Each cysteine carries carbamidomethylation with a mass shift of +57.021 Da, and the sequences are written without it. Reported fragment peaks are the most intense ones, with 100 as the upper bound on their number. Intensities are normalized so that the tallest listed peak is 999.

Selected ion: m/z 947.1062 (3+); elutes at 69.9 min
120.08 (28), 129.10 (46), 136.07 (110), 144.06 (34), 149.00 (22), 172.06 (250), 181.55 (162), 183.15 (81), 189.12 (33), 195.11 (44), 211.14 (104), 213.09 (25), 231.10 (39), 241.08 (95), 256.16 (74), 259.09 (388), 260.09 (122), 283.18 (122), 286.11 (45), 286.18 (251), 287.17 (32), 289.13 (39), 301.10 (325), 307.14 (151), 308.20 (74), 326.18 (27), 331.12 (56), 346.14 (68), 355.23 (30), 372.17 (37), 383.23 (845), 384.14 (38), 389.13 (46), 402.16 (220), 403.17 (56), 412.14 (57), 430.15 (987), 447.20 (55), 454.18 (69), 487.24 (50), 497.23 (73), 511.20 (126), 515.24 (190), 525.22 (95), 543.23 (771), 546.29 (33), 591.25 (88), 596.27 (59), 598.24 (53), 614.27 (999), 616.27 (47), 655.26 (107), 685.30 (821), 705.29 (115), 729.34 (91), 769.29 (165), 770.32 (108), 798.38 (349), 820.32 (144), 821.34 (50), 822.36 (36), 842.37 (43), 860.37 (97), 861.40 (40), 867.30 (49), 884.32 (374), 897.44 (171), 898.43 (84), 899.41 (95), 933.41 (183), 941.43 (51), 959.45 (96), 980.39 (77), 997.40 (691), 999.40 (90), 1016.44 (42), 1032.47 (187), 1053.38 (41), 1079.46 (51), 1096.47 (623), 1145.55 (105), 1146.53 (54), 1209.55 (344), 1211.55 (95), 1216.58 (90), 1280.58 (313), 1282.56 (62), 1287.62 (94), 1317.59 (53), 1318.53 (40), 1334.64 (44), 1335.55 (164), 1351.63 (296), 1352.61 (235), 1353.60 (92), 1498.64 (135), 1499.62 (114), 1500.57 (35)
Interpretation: ALQLNELTMDDDTAVLVIDNGSGM[Oxidation]CK - 90%
Formula: C116H195N31O45S3
Precursor mass error: -4.1 ppm
Bond coverage: 11 of 25
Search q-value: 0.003
Stretches of unproven order: A1-D11, D12-V15, C25-K26
Annotated peaks:
- 307.14: y2
- 454.18: y3
- 511.20: y4
- 598.24: y5
- 655.26: y6
- 769.29: y7
- 884.32: y8
- 997.40: y9
- 1096.47: y10
- 1209.55: y11
- 798.38: y15++
- 129.10: y1-H2O
- 289.13: y2-H2O
- 591.25: y6-CH4SO
- 705.29: y7-CH4SO
- 820.32: y8-CH4SO
- 867.30: y8-NH3
- 933.41: y9-CH4SO
- 980.39: y9-NH3
- 1032.47: y10-CH4SO
- 1079.46: y10-NH3
- 596.27: y11-H2O++
- 941.43: p-NH3+++
- 355.23: int(LQL)

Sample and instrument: The sample was prepared from Homo sapiens. Enzymatic digestion was performed using trypsin. Which instrument and fragmentation? Orbitrap Eclipse and HCD.